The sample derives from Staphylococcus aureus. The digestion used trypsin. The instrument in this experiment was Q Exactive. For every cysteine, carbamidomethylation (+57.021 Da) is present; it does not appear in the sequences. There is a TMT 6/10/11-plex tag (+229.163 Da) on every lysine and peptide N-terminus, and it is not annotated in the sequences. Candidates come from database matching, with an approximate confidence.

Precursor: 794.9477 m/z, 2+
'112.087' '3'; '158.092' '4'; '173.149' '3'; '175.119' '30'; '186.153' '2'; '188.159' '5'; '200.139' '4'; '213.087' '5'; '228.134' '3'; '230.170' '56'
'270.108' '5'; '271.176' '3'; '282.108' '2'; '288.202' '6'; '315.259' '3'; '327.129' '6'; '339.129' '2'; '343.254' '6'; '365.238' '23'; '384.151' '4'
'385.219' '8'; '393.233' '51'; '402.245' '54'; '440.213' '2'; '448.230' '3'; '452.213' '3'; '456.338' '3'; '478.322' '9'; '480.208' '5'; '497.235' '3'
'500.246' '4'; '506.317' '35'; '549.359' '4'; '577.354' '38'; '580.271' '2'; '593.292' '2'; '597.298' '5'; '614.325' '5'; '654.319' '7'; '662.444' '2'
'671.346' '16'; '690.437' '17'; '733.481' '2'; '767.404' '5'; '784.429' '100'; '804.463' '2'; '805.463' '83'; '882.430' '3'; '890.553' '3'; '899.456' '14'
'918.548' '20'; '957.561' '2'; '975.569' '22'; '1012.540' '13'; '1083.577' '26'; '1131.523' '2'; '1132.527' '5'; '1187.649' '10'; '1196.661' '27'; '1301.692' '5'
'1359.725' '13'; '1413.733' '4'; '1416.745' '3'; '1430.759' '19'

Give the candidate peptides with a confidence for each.
YLALDLGPDNIR (prob. 99%)

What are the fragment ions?
175.119 y1; 288.202 y2; 402.245 y3; 614.325 y5; 671.346 y6; 784.429 y7; 899.456 y8; 1012.540 y9; 1083.577 y10; 1196.661 y11; 393.233 b1; 506.317 b2; 577.354 b3; 690.437 b4; 805.463 b5; 918.548 b6; 975.569 b7; 1187.649 b9; 1301.692 b10; 158.092 y1-NH3; 271.176 y2-NH3; 385.219 y3-NH3; 500.246 y4-NH3; 597.298 y5-NH3; 654.319 y6-NH3; 767.404 y7-NH3; 882.430 y8-NH3; 957.561 b7-H2O; 365.238 a1; 478.322 a2; 549.359 a3; 662.444 a4; 890.553 a6; 200.139 int. NI-CO; 213.087 int. PD; 228.134 int. NI; 270.108 int. GPD; 327.129 int. PDN; 384.151 int. GPDN; 440.213 int. PDNI; 112.087 Imm-R-NH3; 230.170 tag ion

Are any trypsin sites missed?
Zero missed sites.

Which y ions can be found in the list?
y1, y2, y3, y5, y6, y7, y8, y9, y10 and y11.